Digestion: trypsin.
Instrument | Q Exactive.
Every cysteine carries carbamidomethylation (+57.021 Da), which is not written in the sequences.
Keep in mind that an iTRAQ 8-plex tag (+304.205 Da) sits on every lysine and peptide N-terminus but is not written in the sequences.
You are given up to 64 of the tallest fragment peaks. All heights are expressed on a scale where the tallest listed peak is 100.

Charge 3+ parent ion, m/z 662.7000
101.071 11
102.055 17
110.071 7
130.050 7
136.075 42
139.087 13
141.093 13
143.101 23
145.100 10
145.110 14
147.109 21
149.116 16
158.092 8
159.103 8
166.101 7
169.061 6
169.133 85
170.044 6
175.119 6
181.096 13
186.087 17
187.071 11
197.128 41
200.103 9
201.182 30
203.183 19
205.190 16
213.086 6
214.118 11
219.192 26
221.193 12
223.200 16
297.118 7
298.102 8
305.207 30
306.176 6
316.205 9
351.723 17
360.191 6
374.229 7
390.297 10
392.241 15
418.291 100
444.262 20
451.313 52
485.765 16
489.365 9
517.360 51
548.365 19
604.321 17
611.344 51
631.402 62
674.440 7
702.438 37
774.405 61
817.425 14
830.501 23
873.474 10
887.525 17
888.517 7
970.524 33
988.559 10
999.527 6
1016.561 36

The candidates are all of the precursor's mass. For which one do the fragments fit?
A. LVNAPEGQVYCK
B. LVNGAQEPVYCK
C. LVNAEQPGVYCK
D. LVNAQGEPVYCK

LVNAQGEPVYCK, candidate D. The b and y ions that match come to 9 for A, 12 for B, 9 for C and 14 for D.

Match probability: 0.99
Fragment matches:
immonium Q: 101.07
immonium E: 102.06
immonium Y: 136.08
int. NA-CO: 158.09
int. GE-H2O: 169.06
int. PV-CO: 169.13
int. NA: 186.09
int. GE: 187.07
int. PV: 197.13
int. AQ: 200.10
int. VN: 214.12
y2^2: 306.18
int. PVY: 360.19
a1: 390.30
b1: 418.29
y1: 451.31
y5^2: 485.77
a2: 489.37
b2: 517.36
y2: 611.34
b3: 631.40
a4: 674.44
b4: 702.44
y3: 774.41
b5: 830.50
y4: 873.47
b6: 887.53
y5: 970.52
a7: 988.56
b7-NH3: 999.53
b7: 1016.56